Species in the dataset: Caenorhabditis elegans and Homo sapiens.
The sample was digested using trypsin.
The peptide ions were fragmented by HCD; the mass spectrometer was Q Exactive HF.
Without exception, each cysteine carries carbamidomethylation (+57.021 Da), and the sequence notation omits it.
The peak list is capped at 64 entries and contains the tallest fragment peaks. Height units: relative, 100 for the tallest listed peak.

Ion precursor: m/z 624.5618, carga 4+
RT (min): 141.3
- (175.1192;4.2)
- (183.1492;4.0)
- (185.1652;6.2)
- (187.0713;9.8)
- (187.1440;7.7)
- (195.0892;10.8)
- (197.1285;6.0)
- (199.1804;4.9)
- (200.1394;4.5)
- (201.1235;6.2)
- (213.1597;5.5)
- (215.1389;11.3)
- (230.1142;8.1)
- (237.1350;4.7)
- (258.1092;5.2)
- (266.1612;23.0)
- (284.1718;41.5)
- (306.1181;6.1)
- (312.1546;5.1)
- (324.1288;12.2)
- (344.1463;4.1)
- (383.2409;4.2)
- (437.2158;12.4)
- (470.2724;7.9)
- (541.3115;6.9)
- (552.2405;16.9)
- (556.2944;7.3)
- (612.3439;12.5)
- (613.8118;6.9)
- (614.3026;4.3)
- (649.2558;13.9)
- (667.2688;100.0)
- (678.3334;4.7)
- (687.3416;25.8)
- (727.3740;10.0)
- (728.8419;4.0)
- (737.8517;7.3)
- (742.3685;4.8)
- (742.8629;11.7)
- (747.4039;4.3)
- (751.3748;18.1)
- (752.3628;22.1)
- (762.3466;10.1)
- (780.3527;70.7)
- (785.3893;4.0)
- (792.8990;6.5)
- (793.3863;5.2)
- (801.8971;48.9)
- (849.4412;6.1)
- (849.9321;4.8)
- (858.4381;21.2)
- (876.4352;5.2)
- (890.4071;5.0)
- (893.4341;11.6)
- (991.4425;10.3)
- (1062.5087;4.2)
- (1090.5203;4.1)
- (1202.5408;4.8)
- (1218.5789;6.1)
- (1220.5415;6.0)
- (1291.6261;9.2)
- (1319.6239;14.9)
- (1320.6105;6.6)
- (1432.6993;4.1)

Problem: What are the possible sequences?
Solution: HGELDDILTQFDREVDAASVHK
Match confidence: 99%

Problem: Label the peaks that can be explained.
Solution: GE internal (187.0713); LT-CO internal (187.1440); b2 (195.0892); LT-H2O internal (197.1285); LT internal (215.1389); TQ internal (230.1142); VH internal (237.1350); DAA internal (258.1092); y2-H2O (266.1612); y2 (284.1718); b3-H2O (306.1181); b3 (324.1288); LDD internal (344.1463); y3 (383.2409); b4 (437.2158); y4 (470.2724); y5 (541.3115); b5 (552.2405); y10^2+ (556.2944); y6 (612.3439); y11^2+ (613.8118); b6-H2O (649.2558); b6 (667.2688); y12-H2O^2+ (678.3334); y12^2+ (687.3416); y7 (727.3740); y13-H2O^2+ (742.3685); y13-NH3^2+ (742.8629); y13^2+ (751.3748); a7 (752.3628); b7-H2O (762.3466); b7 (780.3527); y14-H2O^2+ (792.8990); y14-NH3^2+ (793.3863); y14^2+ (801.8971); y15-H2O^2+ (849.4412); y15-NH3^2+ (849.9321); y15^2+ (858.4381); b8 (893.4341)

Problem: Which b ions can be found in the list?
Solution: b2, b3, b4, b5, b6, b7 and b8.